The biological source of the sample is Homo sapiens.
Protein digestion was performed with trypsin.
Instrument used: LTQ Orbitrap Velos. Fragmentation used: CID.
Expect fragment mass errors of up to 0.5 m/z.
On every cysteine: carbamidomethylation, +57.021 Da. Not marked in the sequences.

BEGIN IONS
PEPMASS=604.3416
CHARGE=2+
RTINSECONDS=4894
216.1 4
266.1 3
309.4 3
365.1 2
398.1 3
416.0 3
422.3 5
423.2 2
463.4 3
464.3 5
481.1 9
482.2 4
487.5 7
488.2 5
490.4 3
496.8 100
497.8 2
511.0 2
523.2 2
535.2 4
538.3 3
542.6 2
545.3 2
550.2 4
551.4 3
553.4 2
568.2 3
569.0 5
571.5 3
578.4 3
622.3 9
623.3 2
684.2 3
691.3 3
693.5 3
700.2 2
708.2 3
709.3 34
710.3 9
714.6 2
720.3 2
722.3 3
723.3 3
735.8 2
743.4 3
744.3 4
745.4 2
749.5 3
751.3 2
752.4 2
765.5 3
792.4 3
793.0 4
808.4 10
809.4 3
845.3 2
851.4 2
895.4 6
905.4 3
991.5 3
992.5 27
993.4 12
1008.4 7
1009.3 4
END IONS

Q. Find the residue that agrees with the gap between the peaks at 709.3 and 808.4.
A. They sit 99.1 apart, and that matches valine (V) (residue mass 99.1).

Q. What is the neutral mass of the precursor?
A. Neutral mass: 1206.669 Da; formula: (m/z − 1.00728) × 2.

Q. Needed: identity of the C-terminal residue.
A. Residue: arginine (R).

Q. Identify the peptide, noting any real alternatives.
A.
* TNPSVSSLLQR(+6.02) | 0.99

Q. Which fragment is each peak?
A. 216.1 -> b2 | 422.3 -> y3 | 481.1 -> b5-H2O | 496.8 -> y9 2+ | 535.2 -> y4 | 568.2 -> b6-H2O | 622.3 -> y5 | 623.3 -> y5 M+1 | 691.3 -> y6-H2O | 709.3 -> y6 | 710.3 -> y6 M+1 | 808.4 -> y7 | 809.4 -> y7 M+1 | 895.4 -> y8 | 992.5 -> y9 | 993.4 -> y9 M+1

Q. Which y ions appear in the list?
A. y3, y4, y5, y6, y7, y8 and y9.

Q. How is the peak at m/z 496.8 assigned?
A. The peak at m/z 496.8 belongs to y9 2+, i.e. the last 9 residues (PSVSSLLQR), charge 2+.

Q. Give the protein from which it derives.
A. Gem-associated protein 4 (GEMIN4, P57678), residues 1018 to 1028.